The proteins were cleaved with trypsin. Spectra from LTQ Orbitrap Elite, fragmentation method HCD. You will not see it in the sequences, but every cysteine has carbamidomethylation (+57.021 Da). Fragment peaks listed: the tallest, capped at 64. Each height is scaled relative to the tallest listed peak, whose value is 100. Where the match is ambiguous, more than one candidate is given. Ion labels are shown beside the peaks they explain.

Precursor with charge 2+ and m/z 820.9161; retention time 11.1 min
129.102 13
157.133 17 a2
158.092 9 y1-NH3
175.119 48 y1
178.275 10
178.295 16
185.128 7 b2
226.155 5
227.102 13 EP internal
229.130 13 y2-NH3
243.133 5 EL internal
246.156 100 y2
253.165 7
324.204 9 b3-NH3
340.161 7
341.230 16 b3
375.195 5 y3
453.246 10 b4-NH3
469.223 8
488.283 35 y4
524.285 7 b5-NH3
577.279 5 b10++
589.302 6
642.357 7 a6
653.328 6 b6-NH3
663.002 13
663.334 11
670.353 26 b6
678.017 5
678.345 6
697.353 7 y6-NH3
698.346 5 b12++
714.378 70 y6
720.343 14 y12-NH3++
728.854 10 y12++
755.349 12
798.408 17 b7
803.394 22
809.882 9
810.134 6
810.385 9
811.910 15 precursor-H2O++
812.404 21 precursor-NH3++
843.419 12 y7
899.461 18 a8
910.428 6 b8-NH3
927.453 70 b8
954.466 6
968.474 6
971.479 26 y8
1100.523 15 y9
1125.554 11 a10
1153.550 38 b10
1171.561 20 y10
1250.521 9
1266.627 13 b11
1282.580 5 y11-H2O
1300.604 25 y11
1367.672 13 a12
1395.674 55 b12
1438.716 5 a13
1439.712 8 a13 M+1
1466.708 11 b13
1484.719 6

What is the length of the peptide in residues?
Residues: 14.

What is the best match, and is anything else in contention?
ALREAEQEPELEAR
Assignment confidence: 99%
Other contenders: none

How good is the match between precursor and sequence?
The deviation from the calculated m/z of 820.9156 is +0.7 ppm.